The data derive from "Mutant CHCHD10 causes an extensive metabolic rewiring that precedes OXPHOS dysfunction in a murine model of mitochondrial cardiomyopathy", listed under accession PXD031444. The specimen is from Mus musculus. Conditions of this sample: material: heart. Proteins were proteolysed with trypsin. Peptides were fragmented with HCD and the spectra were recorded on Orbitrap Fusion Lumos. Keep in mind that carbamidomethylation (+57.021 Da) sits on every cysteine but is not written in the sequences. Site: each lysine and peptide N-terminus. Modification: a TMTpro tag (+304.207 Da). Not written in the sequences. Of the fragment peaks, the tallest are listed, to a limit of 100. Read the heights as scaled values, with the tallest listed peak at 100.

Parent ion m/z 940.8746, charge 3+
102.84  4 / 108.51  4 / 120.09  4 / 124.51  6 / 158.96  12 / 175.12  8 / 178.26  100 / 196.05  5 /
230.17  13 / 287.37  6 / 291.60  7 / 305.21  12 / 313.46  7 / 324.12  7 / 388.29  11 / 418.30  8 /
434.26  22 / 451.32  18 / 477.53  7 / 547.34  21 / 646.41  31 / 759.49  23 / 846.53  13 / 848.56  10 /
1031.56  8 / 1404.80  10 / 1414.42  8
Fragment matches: y1 175.12; whole tag 305.21; b1 434.26; b2 547.34; b3 646.41; b4 759.49; b5 846.53; y4 848.56; y16 2+ 1031.56; y9 1404.80
Suggested sequence: EIVISPASDTVGELEQQLKR (prob. 0.90)
PTMs: only the fixed ones
Elemental formula: C111[13C]14H212N28[15N]4O40
Monoisotopic mass: 2819.5890 Da
Cleavages seen: 8 of 19
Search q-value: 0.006
From protein: Protein Hook homolog 1 (Hook1, Q8BIL5)
Order not fixed by the main ion series: P6-V11, G12-Q16, Q17-K19